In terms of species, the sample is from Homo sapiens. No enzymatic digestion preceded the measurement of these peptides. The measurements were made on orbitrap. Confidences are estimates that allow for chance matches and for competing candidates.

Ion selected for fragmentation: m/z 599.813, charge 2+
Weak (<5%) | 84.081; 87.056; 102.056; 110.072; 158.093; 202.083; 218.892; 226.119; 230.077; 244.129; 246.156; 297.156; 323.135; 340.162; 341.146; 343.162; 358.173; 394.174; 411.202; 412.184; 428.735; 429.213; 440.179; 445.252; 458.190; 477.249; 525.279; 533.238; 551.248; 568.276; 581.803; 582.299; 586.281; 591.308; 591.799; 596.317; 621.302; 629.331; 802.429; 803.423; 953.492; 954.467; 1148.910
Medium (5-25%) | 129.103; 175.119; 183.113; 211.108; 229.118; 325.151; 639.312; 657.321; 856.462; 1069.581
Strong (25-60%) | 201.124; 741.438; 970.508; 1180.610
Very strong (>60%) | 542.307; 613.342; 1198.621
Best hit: EVNDKAPAQAR
Certainty: almost certain, 99%
PTMs: none; Elemental formula: C49H83N17O18; Share of listed intensity explained: 80%; Bond coverage: 9 of 10; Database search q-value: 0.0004; Observed mass: 1197.611 Da; Order taken from the database: A8-Q9
Peak identities: 542.307 y5; 1198.621 precursor; 613.342 y6; 970.508 y9; 741.438 y7; 201.124 a2; 856.462 y8; 639.312 b6-H2O; 1069.581 y10; 325.151 b3-H2O; 657.321 b6; 175.119 y1; 229.118 b2; 211.108 b2-H2O; 230.077 int. ND; 440.179 b4-H2O; 244.129 int. DK; 84.081 immonium K-NH3; 429.213 int. NDKA; 358.173 int. NDK; 458.190 b4; 525.279 y5-NH3; 87.056 immonium N; 428.735 y8 2+; 246.156 y2; 445.252 y4; 343.162 b3; 596.317 y6-NH3; 477.249 y9-NH3 2+; 586.281 b5; 629.331 a6; 297.156 int. PAQ; 568.276 b5-H2O; 102.056 a1; 158.093 y1-NH3; 202.083 int. ND-CO